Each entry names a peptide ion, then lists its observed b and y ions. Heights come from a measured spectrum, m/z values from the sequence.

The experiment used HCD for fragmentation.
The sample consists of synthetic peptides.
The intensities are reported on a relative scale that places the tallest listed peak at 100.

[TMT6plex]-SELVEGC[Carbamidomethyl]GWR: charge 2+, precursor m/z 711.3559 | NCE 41
175.119	88	y1
317.202	31	b1
361.198	9	y2
446.245	100	b2
559.329	88	b3
578.250	7	y4
635.272	57	y5
658.397	60	b4
764.314	12	y6
787.440	26	b5
844.461	19	b6
863.383	16	y7
976.467	31	y8
1004.492	8	b7
1061.513	10	b8
1105.510	10	y9
1247.593	10	b9

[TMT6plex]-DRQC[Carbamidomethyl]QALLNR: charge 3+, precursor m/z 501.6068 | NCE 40
175.119	81	y1
251.153	20	b2(2+)
289.162	21	y2
315.182	11	b3(2+)
345.197	20	b1
395.197	11	b4(2+)
402.246	46	y3
459.227	52	b5(2+)
494.745	100	b6(2+)
501.298	28	b2
515.330	48	y4
551.287	64	b7(2+)
579.812	25	y9(2+)
586.367	61	y5
607.829	13	b8(2+)
629.357	6	b3
664.851	16	b9(2+)
714.426	21	y6
789.388	4	b4
874.456	20	y7
917.446	7	b5
988.483	12	b6
1002.515	13	y8
1101.567	8	b7

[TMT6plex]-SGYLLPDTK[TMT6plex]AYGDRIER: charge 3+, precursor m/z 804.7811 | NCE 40
175.119	65	y1
287.177	8	y4(2+)
304.162	5	y2
317.202	21	b1
374.224	32	b2
417.246	28	y3
537.287	100	b3
573.347	24	y4
650.371	90	b4
717.424	8	b9(2+)
719.404	13	y10(2+)
752.942	3	b10(2+)
763.455	45	b5
825.444	4	y12(2+)
834.474	2	b11(2+)
920.498	9	b13(2+)
975.535	17	b7
979.496	2	y8
1076.583	2	b8

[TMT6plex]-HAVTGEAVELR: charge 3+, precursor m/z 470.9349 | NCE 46
175.119	29	y1
184.118	18	b1(2+)
219.637	5	b2(2+)
269.171	1	b3(2+)
288.203	35	y2
348.206	3	b5(2+)
367.229	100	b1
417.246	10	y3
438.266	65	b2
516.314	8	y4
537.335	10	b3
587.351	15	y5
638.382	2	b4
695.404	3	b5
716.394	3	y6
773.415	7	y7
824.446	2	b6
874.463	4	y8

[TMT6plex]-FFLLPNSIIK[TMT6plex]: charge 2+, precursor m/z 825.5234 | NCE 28
376.276	29	y1
377.239	24	b1
450.789	2	y6(2+)
489.360	16	y2
507.331	2	y7(2+)
524.307	22	b2
602.444	3	y3
637.391	44	b3
689.476	4	y4
750.475	100	b4
803.519	4	y5
900.572	95	y6
961.571	2	b6
1013.656	17	y7
1126.740	8	y8
1161.687	5	b8
1273.808	9	y9
1274.771	9	b9

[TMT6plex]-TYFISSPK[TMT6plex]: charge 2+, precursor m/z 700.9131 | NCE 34
331.218	62	b1
376.276	17	y1
473.328	100	y2
494.281	40	b2
560.361	26	y3
641.350	44	b3
647.393	51	y4
754.434	23	b4
760.477	17	y5
841.466	13	b5
907.545	12	y6
928.498	11	b6
1070.608	9	y7

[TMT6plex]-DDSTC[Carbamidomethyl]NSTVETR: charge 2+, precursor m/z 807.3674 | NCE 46
175.119	74	y1
276.167	100	y2
345.197	39	b1
405.209	8	y3
460.224	71	b2
504.278	10	y4
547.256	28	b3
605.325	8	y5
648.304	36	b4
692.357	10	y6
806.400	6	y7
808.334	24	b5
922.377	22	b6
966.431	5	y8
1009.409	13	b7
1067.479	4	y9
1110.457	8	b8
1154.511	16	y10
1269.538	6	y11

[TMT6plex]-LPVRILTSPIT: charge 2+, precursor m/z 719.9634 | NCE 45
120.066	4	y1
233.150	7	y2
330.202	11	y3
343.254	100	b1
404.784	7	b5(2+)
417.234	2	y4
440.307	7	b2
461.326	6	b6(2+)
511.850	5	b7(2+)
539.375	17	b3
555.366	5	b8(2+)
603.892	3	b9(2+)
695.477	5	b4
808.561	2	b5
921.645	2	b6
1022.692	2	b7
1096.672	11	y10
1109.724	3	b8

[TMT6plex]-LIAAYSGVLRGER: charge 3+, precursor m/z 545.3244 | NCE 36
175.119	100	y1
343.254	39	b1
361.183	15	y3
393.733	4	y7(2+)
456.338	23	b2
518.780	5	y9(2+)
527.375	32	b3
554.299	7	y10(2+)
589.817	23	y11(2+)
598.413	70	b4
646.359	47	y12(2+)
730.427	56	b12(2+)
761.476	18	b5
786.458	6	y7
848.508	8	b6
905.529	21	b7
1036.553	4	y9
1178.628	5	y11

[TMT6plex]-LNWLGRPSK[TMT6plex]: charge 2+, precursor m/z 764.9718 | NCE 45
343.254	60	b1
376.276	44	y1
443.787	1	y6(2+)
457.297	100	b2
463.308	10	y2
485.295	5	b6(2+)
536.827	2	y7(2+)
560.361	90	y3
643.377	59	b3
716.462	2	y4
773.483	10	y5
813.482	20	b5
886.567	7	y6
969.583	9	b6
1072.646	6	y7
1153.668	4	b8
1186.689	9	y8

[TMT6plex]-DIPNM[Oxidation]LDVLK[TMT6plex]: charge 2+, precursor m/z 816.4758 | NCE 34
345.197	92	b1
376.276	38	y1
458.281	100	b2
489.360	26	y2
555.334	3	b3
587.839	7	y8(2+)
588.428	48	y3
644.381	4	y9(2+)
669.377	10	b4
703.455	18	y4
929.496	2	b6
1044.523	12	b7
1077.618	3	y7
1143.592	5	b8
1174.670	31	y8
1256.676	4	b9
1287.754	4	y9